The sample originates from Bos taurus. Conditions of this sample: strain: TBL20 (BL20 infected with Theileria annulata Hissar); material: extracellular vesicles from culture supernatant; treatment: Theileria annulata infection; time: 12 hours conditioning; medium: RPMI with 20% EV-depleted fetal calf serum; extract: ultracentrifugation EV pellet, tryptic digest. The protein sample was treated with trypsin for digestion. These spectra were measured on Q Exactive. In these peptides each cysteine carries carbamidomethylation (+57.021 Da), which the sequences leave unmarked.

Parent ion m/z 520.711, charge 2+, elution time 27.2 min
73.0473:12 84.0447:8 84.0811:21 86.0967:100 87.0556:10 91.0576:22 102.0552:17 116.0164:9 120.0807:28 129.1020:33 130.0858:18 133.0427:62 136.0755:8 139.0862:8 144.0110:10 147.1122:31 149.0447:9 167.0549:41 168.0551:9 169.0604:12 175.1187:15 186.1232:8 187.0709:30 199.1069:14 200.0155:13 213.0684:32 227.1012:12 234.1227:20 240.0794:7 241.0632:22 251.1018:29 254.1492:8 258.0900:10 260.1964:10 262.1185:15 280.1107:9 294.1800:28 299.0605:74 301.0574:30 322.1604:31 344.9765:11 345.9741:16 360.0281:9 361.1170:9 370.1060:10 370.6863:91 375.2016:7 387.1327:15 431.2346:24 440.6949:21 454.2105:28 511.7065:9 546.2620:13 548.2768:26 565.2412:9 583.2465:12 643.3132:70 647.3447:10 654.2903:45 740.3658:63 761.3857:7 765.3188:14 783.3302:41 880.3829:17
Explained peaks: 147.1122 [y1 +K] | 294.1800 [y2 +F] | 454.2105 [y3 +C] | 583.2465 [y4 +E] | 654.2903 [y5 +A] | 783.3302 [y6 +E] | 880.3829 [y7 +P] | 440.6949 [y7(2+)] | 258.0900 [b2 +CP] | 387.1327 [b3 +E] | 129.1020 [y1-H2O] | 130.0858 [y1-NH3] | 565.2412 [y4-H2O] | 765.3188 [y6-H2O] | 240.0794 [b2-H2O] | 133.0427 [a1] | 511.7065 [precursor-H2O(2+)] | 361.1170 [internal AEC] | 84.0447 [immonium E-H2O] | 84.0811 [immonium K-NH3] | 102.0552 [immonium E] | 120.0807 [immonium F]
ID: CPEAECFK (prob. 99%)
Chemical formula: C43H65N11O15S2
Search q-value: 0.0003
Measured neutral mass: 1039.407 Da